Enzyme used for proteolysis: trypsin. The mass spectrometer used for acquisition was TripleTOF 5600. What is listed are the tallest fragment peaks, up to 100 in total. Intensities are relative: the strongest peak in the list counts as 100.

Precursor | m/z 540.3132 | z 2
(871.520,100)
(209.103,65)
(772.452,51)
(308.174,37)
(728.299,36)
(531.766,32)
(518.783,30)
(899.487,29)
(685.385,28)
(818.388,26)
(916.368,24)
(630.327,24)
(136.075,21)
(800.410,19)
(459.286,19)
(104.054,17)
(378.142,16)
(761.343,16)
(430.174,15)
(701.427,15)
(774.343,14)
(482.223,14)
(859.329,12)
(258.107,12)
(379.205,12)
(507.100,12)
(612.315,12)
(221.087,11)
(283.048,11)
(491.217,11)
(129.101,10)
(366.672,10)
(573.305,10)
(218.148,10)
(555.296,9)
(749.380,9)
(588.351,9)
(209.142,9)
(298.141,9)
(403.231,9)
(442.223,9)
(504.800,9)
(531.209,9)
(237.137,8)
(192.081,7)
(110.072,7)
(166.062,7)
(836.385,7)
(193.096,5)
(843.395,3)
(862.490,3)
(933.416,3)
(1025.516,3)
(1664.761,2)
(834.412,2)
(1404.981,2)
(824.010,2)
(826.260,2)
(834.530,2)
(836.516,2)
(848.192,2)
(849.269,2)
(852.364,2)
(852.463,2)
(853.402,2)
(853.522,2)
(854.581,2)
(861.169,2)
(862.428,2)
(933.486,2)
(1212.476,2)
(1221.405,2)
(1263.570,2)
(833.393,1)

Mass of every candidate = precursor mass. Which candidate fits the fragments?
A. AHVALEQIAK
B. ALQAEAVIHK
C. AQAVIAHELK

Choice A, AHVALEQIAK.

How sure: 0.99
Peak assignments: 218.148 = y2, 459.286 = y4, 701.427 = y6, 772.452 = y7, 871.520 = y8, 504.800 = y9++, 209.103 = b2, 308.174 = b3, 379.205 = b4, 749.380 = b7, 862.490 = b8, 129.101 = y1-H2O, 853.522 = y8-H2O, 110.072 = immonium H